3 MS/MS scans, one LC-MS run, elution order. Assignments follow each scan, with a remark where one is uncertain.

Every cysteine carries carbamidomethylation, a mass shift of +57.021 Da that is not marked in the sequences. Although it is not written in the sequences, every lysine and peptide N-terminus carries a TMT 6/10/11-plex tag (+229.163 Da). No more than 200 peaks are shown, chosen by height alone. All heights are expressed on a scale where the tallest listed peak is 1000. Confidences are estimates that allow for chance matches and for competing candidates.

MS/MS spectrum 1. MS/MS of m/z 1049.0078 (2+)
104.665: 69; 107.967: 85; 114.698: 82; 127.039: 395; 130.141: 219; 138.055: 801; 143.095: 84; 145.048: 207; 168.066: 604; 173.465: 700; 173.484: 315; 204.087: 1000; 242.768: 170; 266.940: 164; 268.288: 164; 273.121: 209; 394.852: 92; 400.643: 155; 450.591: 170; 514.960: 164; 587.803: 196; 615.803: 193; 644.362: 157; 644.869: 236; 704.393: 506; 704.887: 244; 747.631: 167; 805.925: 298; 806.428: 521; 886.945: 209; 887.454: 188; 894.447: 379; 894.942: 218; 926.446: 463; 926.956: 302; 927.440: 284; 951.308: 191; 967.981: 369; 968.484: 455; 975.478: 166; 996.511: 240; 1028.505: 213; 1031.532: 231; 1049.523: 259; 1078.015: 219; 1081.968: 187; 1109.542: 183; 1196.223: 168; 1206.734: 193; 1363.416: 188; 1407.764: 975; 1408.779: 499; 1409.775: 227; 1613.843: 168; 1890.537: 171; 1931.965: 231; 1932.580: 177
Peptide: none found

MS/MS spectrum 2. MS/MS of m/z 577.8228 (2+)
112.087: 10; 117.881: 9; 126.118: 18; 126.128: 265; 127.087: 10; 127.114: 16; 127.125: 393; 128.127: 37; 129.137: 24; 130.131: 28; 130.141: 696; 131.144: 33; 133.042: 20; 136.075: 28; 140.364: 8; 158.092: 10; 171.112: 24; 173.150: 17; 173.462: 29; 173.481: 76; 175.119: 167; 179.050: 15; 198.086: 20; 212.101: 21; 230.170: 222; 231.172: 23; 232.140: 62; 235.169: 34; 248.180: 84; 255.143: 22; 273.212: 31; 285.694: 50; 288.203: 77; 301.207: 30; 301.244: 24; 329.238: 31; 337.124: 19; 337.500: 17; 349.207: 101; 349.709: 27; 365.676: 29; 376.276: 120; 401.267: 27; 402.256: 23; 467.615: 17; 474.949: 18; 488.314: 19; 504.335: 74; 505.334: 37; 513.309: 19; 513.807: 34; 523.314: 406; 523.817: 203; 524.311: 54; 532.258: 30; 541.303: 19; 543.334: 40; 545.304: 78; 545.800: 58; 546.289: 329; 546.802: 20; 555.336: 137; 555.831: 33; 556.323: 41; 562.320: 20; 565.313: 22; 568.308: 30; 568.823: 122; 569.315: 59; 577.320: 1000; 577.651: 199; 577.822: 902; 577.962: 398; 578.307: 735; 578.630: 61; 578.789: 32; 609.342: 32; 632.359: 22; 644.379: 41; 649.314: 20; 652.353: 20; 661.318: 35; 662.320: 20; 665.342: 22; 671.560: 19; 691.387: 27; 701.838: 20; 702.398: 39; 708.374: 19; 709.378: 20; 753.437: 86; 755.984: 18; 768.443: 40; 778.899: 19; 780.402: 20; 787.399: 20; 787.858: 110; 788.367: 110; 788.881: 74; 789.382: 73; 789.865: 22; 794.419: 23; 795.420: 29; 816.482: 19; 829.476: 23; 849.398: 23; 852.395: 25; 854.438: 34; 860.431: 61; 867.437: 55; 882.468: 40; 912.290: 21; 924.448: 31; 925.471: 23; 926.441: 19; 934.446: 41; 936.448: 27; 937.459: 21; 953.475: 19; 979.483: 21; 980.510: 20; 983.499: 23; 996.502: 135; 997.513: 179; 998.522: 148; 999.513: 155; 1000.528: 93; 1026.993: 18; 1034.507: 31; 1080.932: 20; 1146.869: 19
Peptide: AYTSTNLR
Confidence in the match: less likely
Fragment assignments: y1 (175.119), y2 (288.203), y7 (854.438), b1 (301.207), b3 (565.313), b4 (652.353), b6 (867.437), b7 (980.510), y1-17 (158.092), a1 (273.212), p-18^2 (568.823), p-17^2 (569.315), p^2 (577.822), imm R-17 (112.087), imm Y (136.075), tag ion (230.170), reporter ion (126.118), reporter ion (126.128), reporter ion (127.125), reporter ion (128.127), reporter ion (129.137), reporter ion (130.131), reporter ion (130.141), reporter ion (131.144), tag ion isotope (231.172)

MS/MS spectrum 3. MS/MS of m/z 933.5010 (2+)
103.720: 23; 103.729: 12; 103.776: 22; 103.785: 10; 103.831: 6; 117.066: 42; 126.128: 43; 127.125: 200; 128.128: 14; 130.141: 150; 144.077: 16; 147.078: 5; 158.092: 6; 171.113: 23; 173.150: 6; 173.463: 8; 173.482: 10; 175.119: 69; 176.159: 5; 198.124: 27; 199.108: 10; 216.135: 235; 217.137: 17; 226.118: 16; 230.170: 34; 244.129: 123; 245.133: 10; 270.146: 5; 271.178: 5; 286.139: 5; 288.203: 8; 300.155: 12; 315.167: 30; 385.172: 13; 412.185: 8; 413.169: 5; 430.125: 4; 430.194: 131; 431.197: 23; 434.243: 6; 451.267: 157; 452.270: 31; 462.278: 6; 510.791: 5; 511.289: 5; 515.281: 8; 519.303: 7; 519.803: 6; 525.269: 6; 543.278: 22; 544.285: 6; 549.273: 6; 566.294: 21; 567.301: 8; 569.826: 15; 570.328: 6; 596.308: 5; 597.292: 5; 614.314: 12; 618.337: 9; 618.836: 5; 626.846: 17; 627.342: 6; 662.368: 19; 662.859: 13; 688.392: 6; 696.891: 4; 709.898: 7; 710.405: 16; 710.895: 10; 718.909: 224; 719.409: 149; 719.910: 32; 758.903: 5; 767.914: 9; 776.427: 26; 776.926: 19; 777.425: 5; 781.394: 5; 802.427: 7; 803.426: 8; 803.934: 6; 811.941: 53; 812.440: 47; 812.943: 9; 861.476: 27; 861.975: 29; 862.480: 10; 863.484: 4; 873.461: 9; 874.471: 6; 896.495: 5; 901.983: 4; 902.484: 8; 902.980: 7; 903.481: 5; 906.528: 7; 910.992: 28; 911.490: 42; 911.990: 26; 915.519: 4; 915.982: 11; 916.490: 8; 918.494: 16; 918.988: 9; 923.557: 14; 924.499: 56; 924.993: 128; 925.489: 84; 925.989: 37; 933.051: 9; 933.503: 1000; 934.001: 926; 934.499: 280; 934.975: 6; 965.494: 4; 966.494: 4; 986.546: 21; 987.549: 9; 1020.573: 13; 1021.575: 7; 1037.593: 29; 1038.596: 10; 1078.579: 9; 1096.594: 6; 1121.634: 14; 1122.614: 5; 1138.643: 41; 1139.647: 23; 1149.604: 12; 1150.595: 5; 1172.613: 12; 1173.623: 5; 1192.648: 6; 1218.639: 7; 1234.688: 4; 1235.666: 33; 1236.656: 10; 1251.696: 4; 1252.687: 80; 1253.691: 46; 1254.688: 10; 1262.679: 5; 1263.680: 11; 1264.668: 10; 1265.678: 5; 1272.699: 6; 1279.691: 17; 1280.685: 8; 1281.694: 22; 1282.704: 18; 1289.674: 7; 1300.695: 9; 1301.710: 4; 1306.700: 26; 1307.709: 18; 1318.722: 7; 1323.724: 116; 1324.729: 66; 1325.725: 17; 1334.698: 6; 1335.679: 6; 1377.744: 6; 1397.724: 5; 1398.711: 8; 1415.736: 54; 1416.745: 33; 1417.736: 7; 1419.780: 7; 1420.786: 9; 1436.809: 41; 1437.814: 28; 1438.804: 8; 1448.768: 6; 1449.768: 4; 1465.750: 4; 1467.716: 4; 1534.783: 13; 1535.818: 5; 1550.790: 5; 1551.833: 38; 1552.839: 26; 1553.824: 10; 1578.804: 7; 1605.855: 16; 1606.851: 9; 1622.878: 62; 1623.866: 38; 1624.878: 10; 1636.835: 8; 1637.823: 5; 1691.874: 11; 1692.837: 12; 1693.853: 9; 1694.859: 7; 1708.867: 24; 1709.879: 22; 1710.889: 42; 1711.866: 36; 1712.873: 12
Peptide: unknown

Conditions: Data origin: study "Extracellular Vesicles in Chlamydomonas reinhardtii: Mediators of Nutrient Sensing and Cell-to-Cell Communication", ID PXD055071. In terms of species, the sample is from Chlamydomonas reinhardtii. Sample conditions: material: extracellular vesicles from culture medium. The proteins had been digested by trypsin. Instrument: Orbitrap Fusion; fragmentation: HCD.